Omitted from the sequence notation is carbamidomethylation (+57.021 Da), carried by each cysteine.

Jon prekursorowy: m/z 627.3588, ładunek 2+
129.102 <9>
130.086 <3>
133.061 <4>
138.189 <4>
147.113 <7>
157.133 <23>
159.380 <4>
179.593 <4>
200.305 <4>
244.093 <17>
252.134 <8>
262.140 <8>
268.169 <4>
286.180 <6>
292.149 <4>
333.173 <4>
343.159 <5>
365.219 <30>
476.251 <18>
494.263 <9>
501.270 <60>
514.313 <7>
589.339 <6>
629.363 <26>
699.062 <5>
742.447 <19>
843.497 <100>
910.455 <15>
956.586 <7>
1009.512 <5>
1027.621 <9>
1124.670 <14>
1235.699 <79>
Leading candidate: EPAITIKPAADK, 0.99
Mass error: +0.3 ppm
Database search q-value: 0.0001
Protein match: Eukaryotic translation initiation factor 4 gamma 2 (LOC113508571, A0A7E5X4D0)
Taxon: Trichoplusia ni
Observed mass: 1252.703 Da
Order taken from the database: P8-A9
Fragment assignments:
ion	m/z
y1	147.113
y2	262.140
y3	333.173
y5	501.270
y6	629.363
y7	742.447
y8	843.497
y9	956.586
y10	1027.621
y10++	514.313
y11	1124.670
y1-H2O	129.102
y1-NH3	130.086
b5-H2O	494.263
int(AIT-H2O)	268.169
int(AIT)	286.180

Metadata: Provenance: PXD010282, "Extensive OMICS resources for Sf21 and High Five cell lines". Organisms in this study: Spodoptera frugiperda and Trichoplusia ni. Enzyme used for proteolysis: trypsin. Processing: isotope clusters collapsed and converted to charge 1; other peaks left as measured.